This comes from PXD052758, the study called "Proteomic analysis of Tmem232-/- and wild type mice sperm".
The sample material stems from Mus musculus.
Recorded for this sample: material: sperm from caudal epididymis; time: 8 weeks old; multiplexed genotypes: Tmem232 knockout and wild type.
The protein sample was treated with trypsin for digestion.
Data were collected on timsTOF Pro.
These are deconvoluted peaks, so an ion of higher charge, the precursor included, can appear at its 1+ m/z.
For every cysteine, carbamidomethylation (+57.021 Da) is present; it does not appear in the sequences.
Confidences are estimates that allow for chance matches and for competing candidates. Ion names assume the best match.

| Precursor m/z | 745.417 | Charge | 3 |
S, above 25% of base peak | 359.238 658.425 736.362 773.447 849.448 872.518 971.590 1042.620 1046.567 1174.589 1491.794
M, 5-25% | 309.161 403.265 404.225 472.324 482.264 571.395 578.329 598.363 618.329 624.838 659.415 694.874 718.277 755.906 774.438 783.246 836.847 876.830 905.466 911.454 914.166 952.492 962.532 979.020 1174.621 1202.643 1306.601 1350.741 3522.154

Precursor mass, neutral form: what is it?
By the relation M = (m/z − 1.00728) × 3, M is 2233.229 Da.

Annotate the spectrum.
359.238 y3 | 472.324 y4 | 571.395 y5 | 658.425 y6 | 773.447 y7 | 872.518 y8 | 971.590 y9 | 1042.620 y10 | 736.362 b7 | 849.448 b8 | 962.532 b9 | 1174.621 b11-H2O

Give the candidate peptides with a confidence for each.
VHAELADILTEAVVDSVLAIR
Estimated confidence: very high, 99%

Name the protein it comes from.
T-complex protein 1 subunit zeta-2 (Cct6b, Q61390), residues 160 to 180.

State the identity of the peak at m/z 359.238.
m/z 359.238 represents y3, namely the last 3 residues (AIR), charge 1+.

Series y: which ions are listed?
y3, y4, y5, y6, y7, y8, y9 and y10.

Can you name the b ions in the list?
b7, b8 and b9.